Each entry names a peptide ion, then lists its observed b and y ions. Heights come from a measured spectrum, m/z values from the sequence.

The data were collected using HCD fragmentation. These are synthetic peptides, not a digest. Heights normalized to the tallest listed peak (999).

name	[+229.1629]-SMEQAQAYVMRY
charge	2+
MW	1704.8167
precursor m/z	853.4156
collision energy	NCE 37
peak_mz,int,assignment
317.202,470,b1+
448.243,330,b2+
568.291,150,y4+
577.285,639,b3+
705.344,769,b4+
762.879,180,b11++
776.381,519,b5+
904.440,789,b6+
930.450,330,y7+
975.477,999,b7+
1001.487,310,y8+
1129.546,470,y9+
1138.540,519,b8+
1258.589,170,y10+
1368.649,140,b10+
1389.629,370,y11+

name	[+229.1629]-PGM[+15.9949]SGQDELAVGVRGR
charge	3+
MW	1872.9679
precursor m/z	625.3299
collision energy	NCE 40
peak_mz,int,assignment
175.119,999,y1+
232.140,190,y2+
272.669,80,y5++
322.204,120,y6++
357.722,130,y7++
384.244,150,b2+
388.242,120,y3+
414.264,420,y8++
478.785,769,y9++
487.310,270,y4+
531.280,190,b3+
536.299,180,y10++
544.331,340,y5+
600.328,130,y11++
628.839,410,y12++
643.400,190,y6+
672.355,260,y13++
675.333,110,b5+
714.437,240,y7+
803.392,130,b6+
918.419,160,b7+
956.564,90,y9+
1047.461,190,b8+

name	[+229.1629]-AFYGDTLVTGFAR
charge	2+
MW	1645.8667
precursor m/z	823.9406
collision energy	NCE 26
peak_mz,int,assignment
175.119,270,y1+
246.156,40,y2+
301.207,549,b1+
393.224,30,y3+
448.276,380,b2+
450.246,60,y4+
490.264,80,y9++
551.294,100,y5+
611.339,270,b3+
650.362,50,y6+
668.361,50,b4+
763.446,70,y7+
783.387,999,b5+
864.494,999,y8+
884.435,110,b6+
979.521,80,y9+
997.519,190,b7+
1036.542,360,y10+
1096.588,260,b8+
1197.635,80,b9+
1199.605,370,y11+
1254.657,60,b10+
1346.674,420,y12+
1401.725,90,b11+
1472.762,160,b12+

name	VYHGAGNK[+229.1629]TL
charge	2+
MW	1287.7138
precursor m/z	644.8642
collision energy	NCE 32
peak_mz,int,assignment
263.139,10,b2+
400.198,280,b3+
457.219,40,b4+
513.798,999,y8++
528.257,60,b5+
528.793,60,b8++
579.317,40,b9++
585.278,10,b6+
590.407,30,y3+
595.330,120,y9++
699.321,20,b7+
704.450,30,y4+
761.472,160,y5+
832.509,120,y6+
889.530,480,y7+
1026.589,70,y8+

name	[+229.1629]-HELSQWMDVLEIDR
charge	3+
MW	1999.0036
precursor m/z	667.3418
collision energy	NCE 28
peak_mz,int,assignment
175.119,205,y1+
305.182,128,b3++
348.698,128,b4++
403.230,179,y3+
412.727,333,b5++
496.272,154,b2+
505.766,615,b6++
532.273,359,y4+
571.287,154,b7++
609.356,179,b3+
628.800,871,b8++
645.357,666,y5+
696.388,205,b4+
744.425,333,y6+
824.446,743,b5+
859.452,999,y7+
990.492,512,y8+
1010.526,128,b6+
1176.572,230,y9+
1256.593,77,b8+

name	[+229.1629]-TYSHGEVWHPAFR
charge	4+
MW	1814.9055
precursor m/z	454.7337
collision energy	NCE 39
peak_mz,int,assignment
175.119,360,y1+
245.642,290,y4++
322.187,150,y2+
331.218,200,b1+
359.690,240,b4++
388.200,360,b5++
393.224,420,y3+
452.722,639,b6++
490.277,999,y4+
494.281,210,b2+
502.256,120,b7++
581.313,440,b3+
627.336,130,y5+
718.372,50,b4+
813.415,70,y6+
904.436,90,b6+
1003.505,40,b7+

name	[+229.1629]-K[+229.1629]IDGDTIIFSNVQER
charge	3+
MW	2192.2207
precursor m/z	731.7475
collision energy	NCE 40
peak_mz,int,assignment
175.119,310,y1+
294.218,100,b1++
304.162,40,y2+
350.760,40,b2++
408.273,490,b3++
432.220,50,y3+
436.784,30,b4++
494.297,999,b5++
544.821,500,b6++
601.363,320,b7++
645.331,70,y5+
657.905,170,b8++
700.512,20,b2+
731.440,40,b9++
732.363,180,y6+
774.956,10,b10++
815.539,50,b3+
879.432,270,y7+
987.588,110,b5+
992.516,170,y8+
1010.062,10,b14++
1088.635,60,b6+
1105.600,40,y9+
1201.719,30,b7+
1206.648,80,y10+
1314.803,10,b8+
1378.696,70,y12+
1493.723,20,y13+
1606.807,20,y14+

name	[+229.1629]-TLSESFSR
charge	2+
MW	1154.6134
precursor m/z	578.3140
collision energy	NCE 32
peak_mz,int,assignment
175.119,959,y1+
262.151,110,y2+
331.218,480,b1+
409.219,60,y3+
444.302,300,b2+
496.251,999,y4+
531.334,230,b3+
625.294,100,y5+
660.377,959,b4+
712.326,360,y6+
747.409,849,b5+
825.410,519,y7+
894.477,509,b6+
981.509,519,b7+

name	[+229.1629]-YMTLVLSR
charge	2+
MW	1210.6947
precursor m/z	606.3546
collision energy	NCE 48
peak_mz,int,assignment
175.119,819,y1+
262.151,170,y2+
375.235,140,y3+
393.234,470,b1+
474.303,90,y4+
524.274,500,b2+
587.388,80,y5+
625.322,999,b3+
688.435,70,y6+
738.406,509,b4+
819.476,80,y7+
837.474,130,b5+